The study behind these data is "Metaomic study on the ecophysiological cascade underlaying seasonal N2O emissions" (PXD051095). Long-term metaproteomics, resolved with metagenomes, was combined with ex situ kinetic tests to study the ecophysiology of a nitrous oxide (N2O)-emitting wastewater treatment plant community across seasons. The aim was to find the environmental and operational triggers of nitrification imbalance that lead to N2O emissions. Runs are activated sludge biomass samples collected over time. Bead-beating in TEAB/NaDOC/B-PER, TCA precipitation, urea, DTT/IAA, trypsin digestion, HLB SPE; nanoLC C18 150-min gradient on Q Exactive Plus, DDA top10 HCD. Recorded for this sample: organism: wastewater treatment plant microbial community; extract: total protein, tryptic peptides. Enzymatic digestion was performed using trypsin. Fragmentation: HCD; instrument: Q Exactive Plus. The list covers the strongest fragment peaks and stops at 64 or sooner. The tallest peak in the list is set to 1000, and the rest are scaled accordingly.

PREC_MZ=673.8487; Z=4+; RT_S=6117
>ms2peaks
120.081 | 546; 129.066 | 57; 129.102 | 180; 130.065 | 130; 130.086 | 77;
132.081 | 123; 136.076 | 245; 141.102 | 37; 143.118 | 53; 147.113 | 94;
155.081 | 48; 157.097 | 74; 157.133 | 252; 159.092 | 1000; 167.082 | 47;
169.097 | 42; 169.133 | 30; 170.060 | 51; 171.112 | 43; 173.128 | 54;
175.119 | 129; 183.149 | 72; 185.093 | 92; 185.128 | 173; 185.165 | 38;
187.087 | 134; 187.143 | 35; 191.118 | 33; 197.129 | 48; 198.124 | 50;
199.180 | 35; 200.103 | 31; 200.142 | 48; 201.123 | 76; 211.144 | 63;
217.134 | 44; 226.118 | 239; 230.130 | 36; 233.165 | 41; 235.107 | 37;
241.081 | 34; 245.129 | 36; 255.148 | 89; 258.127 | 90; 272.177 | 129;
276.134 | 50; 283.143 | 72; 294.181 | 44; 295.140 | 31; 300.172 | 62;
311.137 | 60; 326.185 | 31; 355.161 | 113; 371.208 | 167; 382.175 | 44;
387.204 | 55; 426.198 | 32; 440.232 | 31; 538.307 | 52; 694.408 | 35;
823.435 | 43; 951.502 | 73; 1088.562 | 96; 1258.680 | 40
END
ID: LAWLSPQEAGAFYAVHQERPFFK
Assignment confidence: 0.90
Runners-up: none found
Chemical formula: C129H182N32O32
Share of listed intensity explained: 75%
Bond coverage: 9 of 22
Measured neutral mass: 2691.366 Da
Order not shown by the fragments: L1-A2, L4-Y13, A14-V15, Q17-E18, P20-F21
Fragment ions:
147.11: y(1)
294.18: y(2)
538.31: y(4)
694.41: y(5)
951.50: y(7)
1088.56: y(8)
1258.68: y(10)
185.13: b(2)
371.21: b(3)
129.10: y(1)-H2O
130.09: y(1)-NH3
157.13: a(2)
129.07: internal-AG
143.12: internal-AV-CO
157.10: internal-SP-CO
167.08: internal-SP-H2O
171.11: internal-AV
173.13: internal-LS-CO
185.09: internal-SP
198.12: internal-PQ-CO
200.10: internal-AGA
201.12: internal-LS
217.13: internal-PF-CO
226.12: internal-PQ
235.11: internal-YA
245.13: internal-PF
272.18: internal-WL-CO
276.13: internal-GAF
283.14: internal-FY-CO
300.17: internal-WL
311.14: internal-FY
355.16: internal-PQE
382.18: internal-AFY
387.20: internal-WLS
426.20: internal-PQEA
120.08: imm. F
136.08: imm. Y
159.09: imm. W